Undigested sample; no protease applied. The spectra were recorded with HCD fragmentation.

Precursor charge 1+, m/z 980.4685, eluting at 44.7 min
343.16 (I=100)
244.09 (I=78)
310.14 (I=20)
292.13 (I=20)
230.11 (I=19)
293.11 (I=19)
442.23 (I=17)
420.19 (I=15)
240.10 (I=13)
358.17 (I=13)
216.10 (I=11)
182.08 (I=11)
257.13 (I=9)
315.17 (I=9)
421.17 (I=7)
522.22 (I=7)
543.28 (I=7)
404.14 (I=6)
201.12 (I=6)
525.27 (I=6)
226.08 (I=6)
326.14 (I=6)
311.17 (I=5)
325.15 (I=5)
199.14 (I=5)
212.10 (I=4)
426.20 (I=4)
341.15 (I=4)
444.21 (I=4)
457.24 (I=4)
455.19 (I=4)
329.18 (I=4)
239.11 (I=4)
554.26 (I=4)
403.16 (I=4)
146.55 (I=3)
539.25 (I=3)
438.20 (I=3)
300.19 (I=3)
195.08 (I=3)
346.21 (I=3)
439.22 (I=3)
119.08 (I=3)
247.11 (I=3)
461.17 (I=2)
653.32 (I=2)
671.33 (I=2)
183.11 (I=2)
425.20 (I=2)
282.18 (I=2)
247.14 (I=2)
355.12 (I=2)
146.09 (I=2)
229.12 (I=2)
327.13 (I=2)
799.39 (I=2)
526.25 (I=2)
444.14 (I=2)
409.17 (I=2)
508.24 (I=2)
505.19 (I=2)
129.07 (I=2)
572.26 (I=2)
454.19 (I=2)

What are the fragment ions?
y1: 182.08
y2: 310.14
y4: 539.25
b2: 244.09
b3: 343.16
b4: 442.23
b5: 543.28
b6: 671.33
b7: 799.39
y2-H2O: 292.13
y3-H2O: 420.19
y4-NH3: 522.22
b4-NH3: 425.20
b5-H2O: 525.27
b5-NH3: 526.25
b6-H2O: 653.32
a2: 216.10
a3: 315.17
int VT-H2O: 183.11
int VV: 199.14
int VT: 201.12
int TQ-H2O: 212.10
int EV: 229.12
int TQ: 230.11
int QQ: 257.13
int VVT-H2O: 282.18
int VVT: 300.19
int VTQ-H2O: 311.17
int VTQ: 329.18
int TQQ: 358.17
int VTQQ: 457.24

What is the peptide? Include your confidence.
NEVVTQQY - 99%

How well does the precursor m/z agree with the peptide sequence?
The m/z should be 980.4684 in theory, so the error is +0.2 ppm.

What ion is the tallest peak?
m/z 343.16, ion b3, the first 3 residues (NEV), charge 1+.

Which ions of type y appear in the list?
y1, y2 and y4.